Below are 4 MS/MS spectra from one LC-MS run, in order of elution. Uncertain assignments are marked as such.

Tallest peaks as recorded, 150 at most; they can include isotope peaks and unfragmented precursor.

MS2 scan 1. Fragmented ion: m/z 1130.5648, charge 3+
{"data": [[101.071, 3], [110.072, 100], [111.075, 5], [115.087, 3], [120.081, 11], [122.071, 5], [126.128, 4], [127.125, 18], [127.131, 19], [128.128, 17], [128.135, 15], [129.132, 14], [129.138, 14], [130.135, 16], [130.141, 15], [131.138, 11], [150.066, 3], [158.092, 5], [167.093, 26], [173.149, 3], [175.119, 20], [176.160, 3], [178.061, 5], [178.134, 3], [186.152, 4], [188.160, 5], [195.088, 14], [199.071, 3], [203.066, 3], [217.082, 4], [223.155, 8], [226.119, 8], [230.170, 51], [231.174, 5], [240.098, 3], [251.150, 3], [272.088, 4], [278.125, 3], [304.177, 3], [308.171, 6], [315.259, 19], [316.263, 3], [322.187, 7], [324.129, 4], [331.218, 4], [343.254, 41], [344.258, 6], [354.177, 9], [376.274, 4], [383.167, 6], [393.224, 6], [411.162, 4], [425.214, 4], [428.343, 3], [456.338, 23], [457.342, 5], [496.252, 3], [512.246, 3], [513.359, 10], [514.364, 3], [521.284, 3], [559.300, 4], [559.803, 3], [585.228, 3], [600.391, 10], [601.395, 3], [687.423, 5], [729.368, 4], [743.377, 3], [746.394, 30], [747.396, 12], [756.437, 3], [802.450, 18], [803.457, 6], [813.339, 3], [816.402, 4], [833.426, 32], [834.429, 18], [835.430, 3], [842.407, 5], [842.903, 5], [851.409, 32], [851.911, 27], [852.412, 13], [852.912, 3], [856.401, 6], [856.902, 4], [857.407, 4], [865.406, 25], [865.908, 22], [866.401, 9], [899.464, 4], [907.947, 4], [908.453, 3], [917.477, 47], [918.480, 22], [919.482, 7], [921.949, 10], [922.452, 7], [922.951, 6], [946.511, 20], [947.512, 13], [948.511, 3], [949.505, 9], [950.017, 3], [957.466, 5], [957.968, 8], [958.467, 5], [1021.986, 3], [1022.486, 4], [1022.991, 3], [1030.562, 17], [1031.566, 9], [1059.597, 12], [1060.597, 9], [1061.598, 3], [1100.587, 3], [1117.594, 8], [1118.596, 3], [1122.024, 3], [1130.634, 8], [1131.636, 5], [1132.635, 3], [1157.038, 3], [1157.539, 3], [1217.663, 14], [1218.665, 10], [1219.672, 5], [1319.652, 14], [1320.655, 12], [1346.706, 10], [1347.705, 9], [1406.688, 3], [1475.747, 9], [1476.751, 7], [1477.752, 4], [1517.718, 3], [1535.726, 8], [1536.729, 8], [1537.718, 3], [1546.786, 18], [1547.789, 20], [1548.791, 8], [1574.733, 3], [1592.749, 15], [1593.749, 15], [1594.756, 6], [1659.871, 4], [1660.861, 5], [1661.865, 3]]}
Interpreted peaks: 101.071 [Imm-Q], 110.072 [Imm-H], 111.075 [Imm-H 13C], 120.081 [Imm-F], 126.128 [reporter ion], 127.125 [reporter ion], 127.131 [reporter ion], 128.128 [reporter ion], 128.135 [reporter ion], 129.132 [reporter ion], 129.138 [reporter ion], 130.135 [reporter ion], 130.141 [reporter ion], 131.138 [reporter ion], 158.092 [y1-NH3], 167.093 [int. GH-CO], 175.119 [y1], 195.088 [int. GH], 199.071 [int. SE-H2O], 203.066 [int. SD], 217.082 [int. SE], 223.155 [int. HI-CO], 226.119 [int. PQ], 230.170 [cleaved tag], 231.174 [cleaved tag 13C], 251.150 [int. HI], 304.177 [y2-H2O], 308.171 [int. GHI], 315.259 [a1], 316.263 [a1 13C], 322.187 [y2], 324.129 [int. EGH], 343.254 [b1], 344.258 [b1 13C], 354.177 [int. PQQ], 393.224 [y3], 411.162 [int. SEGH], 425.214 [int. PQQA], 428.343 [a2], 456.338 [b2], 457.342 [b2 13C], 513.359 [b3], 514.364 [b3 13C], 521.284 [y4], 600.391 [b4], 601.395 [b4 13C], 687.423 [b5], 729.368 [y6-NH3], 746.394 [y6], 747.396 [y6 13C], 802.450 [b6], 803.457 [b6 13C], 816.402 [y7-NH3], 833.426 [y7], 834.429 [y7 13C], 835.430 [y7 13C2], 856.401 [b15-H2O++], 856.902 [b15-H2O++ 13C], 857.407 [b15-H2O++ 13C2], 865.406 [b15++], 865.908 [b15++ 13C], 899.464 [b7-H2O], 917.477 [b7], 918.480 [b7 13C], 919.482 [b7 13C2], 921.949 [b16++], 922.452 [b16++ 13C], 922.951 [b16++ 13C2], 946.511 [y8], 947.512 [y8 13C], 948.511 [y8 13C2], 957.466 [b17++], 957.968 [b17++ 13C], 958.467 [b17++ 13C2], 1021.986 [b18++], 1022.486 [b18++ 13C], 1022.991 [b18++ 13C2], 1030.562 [b8], 1031.566 [b8 13C], 1059.597 [y9], 1060.597 [y9 13C], 1061.598 [y9 13C2], 1117.594 [b9], 1118.596 [b9 13C], 1217.663 [y11], 1218.665 [y11 13C], 1219.672 [y11 13C2], 1319.652 [b11], 1320.655 [b11 13C], 1346.706 [y12], 1347.705 [y12 13C], 1406.688 [b12], 1475.747 [y13], 1476.751 [y13 13C], 1477.752 [y13 13C2], 1517.718 [b13-H2O], 1535.726 [b13], 1536.729 [b13 13C], 1546.786 [y14], 1547.789 [y14 13C], 1548.791 [y14 13C2], 1574.733 [b14-H2O], 1592.749 [b14], 1593.749 [b14 13C], 1594.756 [b14 13C2], 1659.871 [y15], 1660.861 [y15 13C], 1661.865 [y15 13C2]
Proposed sequence: (tmt)-LLGSSDDLSSDSEGHIAEESALLSPQQAFR selected as M+1 (confidence 0.99)

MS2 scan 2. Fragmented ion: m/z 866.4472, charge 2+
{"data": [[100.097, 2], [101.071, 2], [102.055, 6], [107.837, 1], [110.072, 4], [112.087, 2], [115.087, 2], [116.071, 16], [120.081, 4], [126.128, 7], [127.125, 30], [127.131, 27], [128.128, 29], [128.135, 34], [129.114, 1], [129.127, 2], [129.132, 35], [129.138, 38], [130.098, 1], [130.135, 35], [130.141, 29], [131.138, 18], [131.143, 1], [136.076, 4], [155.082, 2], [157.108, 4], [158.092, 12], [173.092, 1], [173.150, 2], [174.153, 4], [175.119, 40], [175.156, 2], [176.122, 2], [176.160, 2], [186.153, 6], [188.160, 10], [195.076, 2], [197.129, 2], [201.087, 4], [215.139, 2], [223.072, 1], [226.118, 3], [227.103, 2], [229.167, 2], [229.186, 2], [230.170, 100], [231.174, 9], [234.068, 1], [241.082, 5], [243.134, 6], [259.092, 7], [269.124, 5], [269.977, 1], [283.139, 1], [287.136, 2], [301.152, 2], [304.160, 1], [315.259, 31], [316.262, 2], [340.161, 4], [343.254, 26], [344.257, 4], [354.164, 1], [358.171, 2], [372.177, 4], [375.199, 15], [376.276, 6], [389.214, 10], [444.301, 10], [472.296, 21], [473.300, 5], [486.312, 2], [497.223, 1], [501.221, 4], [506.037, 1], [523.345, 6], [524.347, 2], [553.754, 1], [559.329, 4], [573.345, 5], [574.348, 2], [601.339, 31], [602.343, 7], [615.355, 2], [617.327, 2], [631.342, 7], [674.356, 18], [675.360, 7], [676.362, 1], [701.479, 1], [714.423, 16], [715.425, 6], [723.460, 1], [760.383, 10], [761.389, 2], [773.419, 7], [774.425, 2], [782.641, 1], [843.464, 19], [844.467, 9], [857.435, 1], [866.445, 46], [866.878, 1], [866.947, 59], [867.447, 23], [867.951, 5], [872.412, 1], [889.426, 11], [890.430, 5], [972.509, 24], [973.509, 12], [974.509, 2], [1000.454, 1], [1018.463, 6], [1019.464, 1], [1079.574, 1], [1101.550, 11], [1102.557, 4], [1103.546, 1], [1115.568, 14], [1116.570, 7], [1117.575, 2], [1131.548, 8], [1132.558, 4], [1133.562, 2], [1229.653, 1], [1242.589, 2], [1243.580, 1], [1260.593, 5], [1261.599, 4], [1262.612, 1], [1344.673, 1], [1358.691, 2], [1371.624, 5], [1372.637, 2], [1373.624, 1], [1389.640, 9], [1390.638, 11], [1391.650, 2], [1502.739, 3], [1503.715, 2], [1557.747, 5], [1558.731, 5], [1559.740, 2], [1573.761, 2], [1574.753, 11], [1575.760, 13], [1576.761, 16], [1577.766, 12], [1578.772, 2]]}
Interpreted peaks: 102.055 [Imm-E], 112.087 [Imm-R-NH3], 126.128 [reporter ion], 127.125 [reporter ion], 127.131 [reporter ion], 128.128 [reporter ion], 128.135 [reporter ion], 129.114 [Imm-R], 129.127 [reporter ion], 129.132 [reporter ion], 129.138 [reporter ion], 130.135 [reporter ion], 130.141 [reporter ion], 131.138 [reporter ion], 131.143 [reporter ion], 157.108 [y1-H2O], 158.092 [y1-NH3], 173.092 [int. AE-CO], 175.119 [y1], 176.122 [y1 13C], 201.087 [int. AE], 215.139 [int. EL-CO], 230.170 [cleaved tag], 231.174 [cleaved tag 13C], 241.082 [int. EE-H2O], 243.134 [int. EL], 259.092 [int. EE], 287.136 [y2-NH3], 304.160 [y2], 315.259 [a1], 316.262 [a1 13C], 343.254 [b1], 344.257 [b1 13C], 354.164 [int. EEL-H2O], 358.171 [y3-NH3], 372.177 [int. EEL], 375.199 [y3], 444.301 [a2], 472.296 [b2], 473.300 [b2 13C], 501.221 [int. EELE], 573.345 [a3], 574.348 [a3 13C], 601.339 [b3], 602.343 [b3 13C], 631.342 [y5], 714.423 [b4], 715.425 [b4 13C], 760.383 [y6], 761.389 [y6 13C], 843.464 [b5], 844.467 [b5 13C], 857.435 [precursor-H2O++], 866.445 [precursor++], 866.947 [precursor++ 13C], 867.447 [precursor++ 13C2], 867.951 [precursor++ 13C3], 889.426 [y7], 890.430 [y7 13C], 972.509 [b6], 973.509 [b6 13C], 974.509 [b6 13C2], 1000.454 [y8-H2O], 1018.463 [y8], 1019.464 [y8 13C], 1101.550 [b7], 1102.557 [b7 13C], 1131.548 [y9], 1132.558 [y9 13C], 1133.562 [y9 13C2], 1242.589 [y10-H2O], 1260.593 [y10], 1261.599 [y10 13C], 1262.612 [y10 13C2], 1371.624 [y11-H2O], 1372.637 [y11-H2O 13C], 1389.640 [y11], 1390.638 [y11 13C], 1391.650 [y11 13C2]
Proposed sequence: (tmt)-IEELEEEIE(me)AER (confidence 0.60); else (tmt)-IEELEEE(me)IEAER (confidence 0.15); else (tmt)-IEELEEE(me)LEAER (confidence 0.15)

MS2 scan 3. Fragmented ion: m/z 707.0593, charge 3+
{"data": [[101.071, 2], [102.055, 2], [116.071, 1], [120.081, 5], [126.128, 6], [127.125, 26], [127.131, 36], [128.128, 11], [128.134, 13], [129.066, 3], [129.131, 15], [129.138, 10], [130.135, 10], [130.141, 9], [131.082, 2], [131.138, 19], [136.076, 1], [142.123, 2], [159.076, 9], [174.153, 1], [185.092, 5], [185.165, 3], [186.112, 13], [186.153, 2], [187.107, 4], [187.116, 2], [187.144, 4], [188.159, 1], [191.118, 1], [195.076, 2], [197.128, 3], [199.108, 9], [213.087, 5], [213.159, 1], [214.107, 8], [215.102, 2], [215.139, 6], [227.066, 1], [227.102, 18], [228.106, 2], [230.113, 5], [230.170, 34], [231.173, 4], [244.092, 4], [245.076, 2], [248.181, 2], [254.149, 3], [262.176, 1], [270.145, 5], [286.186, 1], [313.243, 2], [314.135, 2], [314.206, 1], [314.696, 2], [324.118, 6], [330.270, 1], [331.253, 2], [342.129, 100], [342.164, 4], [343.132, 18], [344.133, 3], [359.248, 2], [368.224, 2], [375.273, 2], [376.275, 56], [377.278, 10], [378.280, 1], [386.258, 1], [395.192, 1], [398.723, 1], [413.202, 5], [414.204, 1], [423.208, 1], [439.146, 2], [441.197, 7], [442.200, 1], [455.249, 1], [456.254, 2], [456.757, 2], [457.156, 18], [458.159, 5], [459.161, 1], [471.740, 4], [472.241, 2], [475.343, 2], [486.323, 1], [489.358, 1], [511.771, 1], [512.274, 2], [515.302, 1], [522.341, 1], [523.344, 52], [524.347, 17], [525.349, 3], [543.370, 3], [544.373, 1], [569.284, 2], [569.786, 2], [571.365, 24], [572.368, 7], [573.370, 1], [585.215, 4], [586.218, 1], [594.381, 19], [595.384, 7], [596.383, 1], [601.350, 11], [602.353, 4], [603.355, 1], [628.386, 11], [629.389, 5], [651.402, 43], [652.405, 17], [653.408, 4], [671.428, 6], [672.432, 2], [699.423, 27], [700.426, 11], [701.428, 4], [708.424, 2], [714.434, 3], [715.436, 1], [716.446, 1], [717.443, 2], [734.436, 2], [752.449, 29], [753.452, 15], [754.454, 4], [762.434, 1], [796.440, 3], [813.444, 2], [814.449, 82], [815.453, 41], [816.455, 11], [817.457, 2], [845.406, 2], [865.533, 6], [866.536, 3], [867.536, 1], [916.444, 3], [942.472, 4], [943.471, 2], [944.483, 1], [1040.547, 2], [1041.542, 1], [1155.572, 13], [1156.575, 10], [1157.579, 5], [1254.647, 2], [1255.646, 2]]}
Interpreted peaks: 101.071 [int. GA-CO], 102.055 [Imm-E], 120.081 [Imm-F], 126.128 [reporter ion], 127.125 [reporter ion], 127.131 [reporter ion], 128.128 [reporter ion], 128.134 [reporter ion], 129.066 [int. GA], 129.131 [reporter ion], 129.138 [reporter ion], 130.135 [reporter ion], 130.141 [reporter ion], 131.082 [int. TG-CO], 131.138 [reporter ion], 159.076 [int. TG], 185.092 [int. DP-CO], 185.165 [int. VI-CO], 187.107 [int. DV-CO], 187.144 [int. IT-CO], 197.128 [int. IT-H2O], 199.108 [int. PE-CO], 213.087 [int. DP], 213.159 [int. VI], 215.102 [int. DV], 215.139 [int. IT], 227.066 [int. ED-H2O], 227.102 [int. PE], 228.106 [int. PE 13C], 230.113 [int. TGA], 230.170 [cleaved tag], 231.173 [cleaved tag 13C], 244.092 [int. GAD], 245.076 [int. ED], 262.176 [y2++], 286.186 [b2++], 314.206 [int. VIT], 314.696 [b3++], 324.118 [int. DPE-H2O], 342.129 [int. DPE], 343.132 [int. DPE 13C], 344.133 [int. DPE 13C2], 359.248 [y1-NH3], 376.275 [y1], 377.278 [y1 13C], 378.280 [y1 13C2], 398.723 [b5-H2O++], 441.197 [int. PEDV], 442.200 [int. PEDV 13C], 456.254 [b6++], 456.757 [b6++ 13C], 457.156 [int. DPED], 458.159 [int. DPED 13C], 459.161 [int. DPED 13C2], 511.771 [b7-H2O++], 523.344 [y2], 524.347 [y2 13C], 525.349 [y2 13C2], 543.370 [a2], 544.373 [a2 13C], 569.284 [b8-H2O++], 569.786 [b8-H2O++ 13C], 571.365 [b2], 572.368 [b2 13C], 573.370 [b2 13C2], 594.381 [y3], 595.384 [y3 13C], 596.383 [y3 13C2], 628.386 [b3], 629.389 [b3 13C], 651.402 [y4], 652.405 [y4 13C], 653.408 [y4 13C2], 671.428 [a4], 672.432 [a4 13C], 699.423 [b4], 700.426 [b4 13C], 701.428 [b4 13C2], 734.436 [y5-H2O], 752.449 [y5], 753.452 [y5 13C], 754.454 [y5 13C2], 796.440 [b5-H2O], 814.449 [b5], 815.453 [b5 13C], 816.455 [b5 13C2], 817.457 [b5 13C3], 865.533 [y6], 866.536 [y6 13C], 867.536 [y6 13C2], 1040.547 [b7], 1041.542 [b7 13C], 1155.572 [b8], 1156.575 [b8 13C], 1157.579 [b8 13C2], 1254.647 [b9], 1255.646 [b9 13C]
Proposed sequence: (tmt)-LK(succ)GADPEDVITGAFK(tmt) (confidence 0.90)

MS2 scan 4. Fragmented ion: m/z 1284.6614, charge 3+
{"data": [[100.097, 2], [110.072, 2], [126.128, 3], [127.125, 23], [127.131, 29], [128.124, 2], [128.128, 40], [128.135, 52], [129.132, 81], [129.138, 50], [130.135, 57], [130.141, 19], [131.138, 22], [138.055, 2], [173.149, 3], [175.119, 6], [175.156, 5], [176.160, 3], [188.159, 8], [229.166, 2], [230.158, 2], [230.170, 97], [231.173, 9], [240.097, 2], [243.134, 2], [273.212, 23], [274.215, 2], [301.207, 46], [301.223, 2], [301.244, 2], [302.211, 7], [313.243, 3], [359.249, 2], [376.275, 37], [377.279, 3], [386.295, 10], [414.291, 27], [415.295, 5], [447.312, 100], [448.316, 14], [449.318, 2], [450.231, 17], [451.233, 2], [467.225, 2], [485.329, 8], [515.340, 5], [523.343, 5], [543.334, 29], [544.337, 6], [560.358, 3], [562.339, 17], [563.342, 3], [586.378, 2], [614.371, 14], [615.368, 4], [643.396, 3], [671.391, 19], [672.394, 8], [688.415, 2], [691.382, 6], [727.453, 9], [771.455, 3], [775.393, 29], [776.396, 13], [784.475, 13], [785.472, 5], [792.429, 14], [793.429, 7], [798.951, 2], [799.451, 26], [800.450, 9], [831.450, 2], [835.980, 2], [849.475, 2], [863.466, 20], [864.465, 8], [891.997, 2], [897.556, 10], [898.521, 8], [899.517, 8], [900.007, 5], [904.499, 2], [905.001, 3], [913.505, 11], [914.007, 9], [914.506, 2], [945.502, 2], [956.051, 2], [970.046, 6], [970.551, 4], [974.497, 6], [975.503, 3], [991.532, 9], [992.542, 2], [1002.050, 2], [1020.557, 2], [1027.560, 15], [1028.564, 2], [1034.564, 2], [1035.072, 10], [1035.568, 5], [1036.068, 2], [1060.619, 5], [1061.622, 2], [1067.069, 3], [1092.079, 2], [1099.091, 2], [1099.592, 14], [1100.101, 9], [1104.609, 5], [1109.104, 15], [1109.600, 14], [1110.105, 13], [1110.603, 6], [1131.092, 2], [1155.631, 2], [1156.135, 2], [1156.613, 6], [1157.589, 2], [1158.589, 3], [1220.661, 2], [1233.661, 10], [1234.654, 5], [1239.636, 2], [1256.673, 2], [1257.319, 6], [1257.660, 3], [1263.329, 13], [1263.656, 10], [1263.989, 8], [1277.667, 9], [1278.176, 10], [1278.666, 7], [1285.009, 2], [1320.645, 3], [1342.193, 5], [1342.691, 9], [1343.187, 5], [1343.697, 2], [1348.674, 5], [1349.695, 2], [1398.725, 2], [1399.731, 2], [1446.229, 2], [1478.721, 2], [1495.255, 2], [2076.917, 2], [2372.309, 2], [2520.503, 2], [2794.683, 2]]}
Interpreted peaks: 126.128 [reporter ion], 127.125 [reporter ion], 127.131 [reporter ion], 128.124 [reporter ion], 128.128 [reporter ion], 128.135 [reporter ion], 129.132 [reporter ion], 129.138 [reporter ion], 130.135 [reporter ion], 130.141 [reporter ion], 131.138 [reporter ion], 230.170 [cleaved tag], 231.173 [cleaved tag 13C], 243.134 [int. LE], 273.212 [a1], 274.215 [a1 13C], 301.207 [b1], 302.211 [b1 13C], 359.249 [y1-NH3], 376.275 [y1], 377.279 [y1 13C], 386.295 [a2], 414.291 [b2], 415.295 [b2 13C], 447.312 [y2], 448.316 [y2 13C], 449.318 [y2 13C2], 515.340 [a3], 543.334 [b3], 544.337 [b3 13C], 562.339 [y3], 563.342 [y3 13C], 643.396 [a4], 671.391 [b4], 672.394 [b4 13C], 691.382 [y4], 771.455 [a5], 792.429 [y5], 793.429 [y5 13C], 799.451 [b5], 800.450 [b5 13C], 863.466 [y6], 864.465 [y6 13C], 898.521 [b6], 899.517 [b6 13C], 945.502 [b12++], 974.497 [y7-NH3], 975.503 [y7-NH3 13C], 991.532 [y7], 992.542 [y7 13C], 1002.050 [b13++], 1027.560 [b7], 1028.564 [b7 13C], 1104.609 [y8], 1131.092 [b15++], 1156.613 [b8], 1233.661 [y9], 1239.636 [b9-CH4SO], 1348.674 [y10]
Proposed sequence: (tmt)-ALEQQVEEM(ox)K(tmt)TQLEELEDELQATEDAK(tmt) selected as M+1 (confidence 0.99)

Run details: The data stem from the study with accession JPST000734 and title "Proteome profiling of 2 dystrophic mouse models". In terms of species, the sample is from Mus musculus. Protein digestion was performed with trypsin. Fragment spectra were generated by HCD and measured on Q Exactive.